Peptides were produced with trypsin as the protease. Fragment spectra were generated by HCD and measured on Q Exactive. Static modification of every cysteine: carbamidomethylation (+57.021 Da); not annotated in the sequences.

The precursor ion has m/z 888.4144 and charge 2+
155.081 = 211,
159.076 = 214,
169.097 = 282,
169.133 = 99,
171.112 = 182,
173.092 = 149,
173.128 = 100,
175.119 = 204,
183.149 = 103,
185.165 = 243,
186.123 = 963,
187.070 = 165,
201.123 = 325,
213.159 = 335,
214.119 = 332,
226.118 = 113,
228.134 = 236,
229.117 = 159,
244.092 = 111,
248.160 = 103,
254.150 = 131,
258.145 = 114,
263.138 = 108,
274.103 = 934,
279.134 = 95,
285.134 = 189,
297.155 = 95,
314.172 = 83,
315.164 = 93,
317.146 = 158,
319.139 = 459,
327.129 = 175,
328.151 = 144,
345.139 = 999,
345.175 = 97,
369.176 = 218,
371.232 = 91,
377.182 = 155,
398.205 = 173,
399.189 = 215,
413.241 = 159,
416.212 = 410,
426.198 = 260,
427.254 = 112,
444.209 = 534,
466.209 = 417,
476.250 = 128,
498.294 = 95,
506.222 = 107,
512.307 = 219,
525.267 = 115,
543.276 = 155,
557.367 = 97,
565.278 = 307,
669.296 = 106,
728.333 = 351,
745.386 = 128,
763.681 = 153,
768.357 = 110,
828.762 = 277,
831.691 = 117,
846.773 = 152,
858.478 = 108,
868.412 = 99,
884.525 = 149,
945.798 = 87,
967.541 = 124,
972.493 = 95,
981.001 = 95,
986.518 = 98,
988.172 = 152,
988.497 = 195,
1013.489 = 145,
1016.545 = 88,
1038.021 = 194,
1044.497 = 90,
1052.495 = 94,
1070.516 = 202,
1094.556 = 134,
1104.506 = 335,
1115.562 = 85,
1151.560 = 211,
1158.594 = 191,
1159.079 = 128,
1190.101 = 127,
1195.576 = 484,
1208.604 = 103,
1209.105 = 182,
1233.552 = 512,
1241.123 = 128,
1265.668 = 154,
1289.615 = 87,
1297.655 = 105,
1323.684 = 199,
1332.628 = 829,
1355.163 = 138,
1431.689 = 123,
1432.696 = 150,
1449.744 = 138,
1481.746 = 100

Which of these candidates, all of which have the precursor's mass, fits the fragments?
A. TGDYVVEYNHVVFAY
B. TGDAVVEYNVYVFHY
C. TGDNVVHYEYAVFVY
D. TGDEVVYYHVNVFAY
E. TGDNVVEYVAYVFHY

It's B: TGDAVVEYNVYVFHY.

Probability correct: 99%
Annotation: b4+ = 345.139 | b3+ = 274.103 | y10+ = 1332.628 | b5+ = 444.209 | y9+ = 1233.552 | y2+ = 319.139 | y3+ = 466.209 | a5+ = 416.212 | y5+ = 728.333 | y8+ = 1104.506 | y4+ = 565.278 | b5-H2O+ = 426.198 | b2+ = 159.076 | b4-H2O+ = 327.129 | a4+ = 317.146 | internal YNV = 377.182 | b6+ = 543.276 | y11+ iso1 = 1432.696 | internal NVYV = 476.250 | y11+ = 1431.689 | b6-H2O+ = 525.267 | internal GDA = 244.092 | internal VEYN = 506.222